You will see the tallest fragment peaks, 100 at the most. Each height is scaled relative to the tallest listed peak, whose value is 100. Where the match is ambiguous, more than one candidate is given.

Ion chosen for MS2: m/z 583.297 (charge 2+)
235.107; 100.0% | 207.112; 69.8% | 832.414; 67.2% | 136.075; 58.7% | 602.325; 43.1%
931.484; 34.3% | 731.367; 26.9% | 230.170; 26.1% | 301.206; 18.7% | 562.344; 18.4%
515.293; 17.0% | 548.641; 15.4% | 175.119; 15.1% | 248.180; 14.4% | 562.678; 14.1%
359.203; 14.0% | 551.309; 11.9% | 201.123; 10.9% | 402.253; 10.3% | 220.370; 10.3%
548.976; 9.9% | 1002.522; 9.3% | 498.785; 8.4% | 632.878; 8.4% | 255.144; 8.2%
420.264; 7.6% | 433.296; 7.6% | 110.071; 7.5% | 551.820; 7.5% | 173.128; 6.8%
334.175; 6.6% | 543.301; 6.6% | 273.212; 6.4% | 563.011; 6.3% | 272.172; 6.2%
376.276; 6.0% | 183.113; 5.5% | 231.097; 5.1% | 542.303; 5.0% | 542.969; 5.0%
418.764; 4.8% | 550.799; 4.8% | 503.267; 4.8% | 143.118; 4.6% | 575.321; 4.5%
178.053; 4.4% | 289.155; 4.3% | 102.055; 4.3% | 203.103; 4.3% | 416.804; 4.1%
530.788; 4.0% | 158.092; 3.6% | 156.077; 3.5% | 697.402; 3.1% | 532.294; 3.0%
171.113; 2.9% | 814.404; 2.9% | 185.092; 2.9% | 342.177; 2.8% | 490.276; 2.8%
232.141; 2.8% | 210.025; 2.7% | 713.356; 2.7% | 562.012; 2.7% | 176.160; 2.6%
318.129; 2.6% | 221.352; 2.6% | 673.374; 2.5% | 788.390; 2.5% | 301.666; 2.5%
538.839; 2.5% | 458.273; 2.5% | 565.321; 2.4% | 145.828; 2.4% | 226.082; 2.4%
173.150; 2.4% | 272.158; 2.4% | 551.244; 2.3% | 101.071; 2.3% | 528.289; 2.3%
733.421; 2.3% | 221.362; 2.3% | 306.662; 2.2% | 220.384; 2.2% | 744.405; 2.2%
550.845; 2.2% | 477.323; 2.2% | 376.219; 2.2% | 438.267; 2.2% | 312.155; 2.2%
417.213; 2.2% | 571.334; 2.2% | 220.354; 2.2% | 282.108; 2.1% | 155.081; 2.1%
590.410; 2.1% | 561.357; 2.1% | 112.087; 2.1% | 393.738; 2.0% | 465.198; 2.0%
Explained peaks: {"175.119": "y1", "272.172": "y2", "359.203": "y3", "458.273": "y4", "515.293": "y5", "602.325": "y6", "301.666": "y6^2", "731.367": "y7", "832.414": "y8", "931.484": "y9", "1002.522": "y10", "235.107": "b2", "334.175": "b3", "158.092": "y1-NH3", "255.144": "y2-NH3", "342.177": "y3-NH3", "713.356": "y7-H2O", "814.404": "y8-H2O", "417.213": "b4-H2O", "207.112": "a2", "143.118": "internal AV-CO", "171.113": "internal AV", "173.128": "internal VT-CO", "183.113": "internal VT-H2O", "185.092": "internal SP", "201.123": "internal VT", "203.103": "internal TE-CO", "231.097": "internal TE", "272.158": "internal AVT", "318.129": "internal TES", "102.055": "imm(E)", "112.087": "imm(R-NH3)", "136.075": "imm(Y)"}
Proposed sequence: YAVTESGVSPR
How sure: 0.99
Molecular formula: C50H80N14O18
Calculated monoisotopic mass: 1164.5775 Da
Bonds covered: 10 of 10
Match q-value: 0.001

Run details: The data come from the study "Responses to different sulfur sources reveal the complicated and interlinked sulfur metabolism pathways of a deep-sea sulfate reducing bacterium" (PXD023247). Sampled organism(s): Oceanidesulfovibrio marinus. Conditions of this sample: run type: fraction series; strain: CS1; material: cells. The enzyme used for digestion was trypsin. Acquired on Q Exactive Plus with HCD.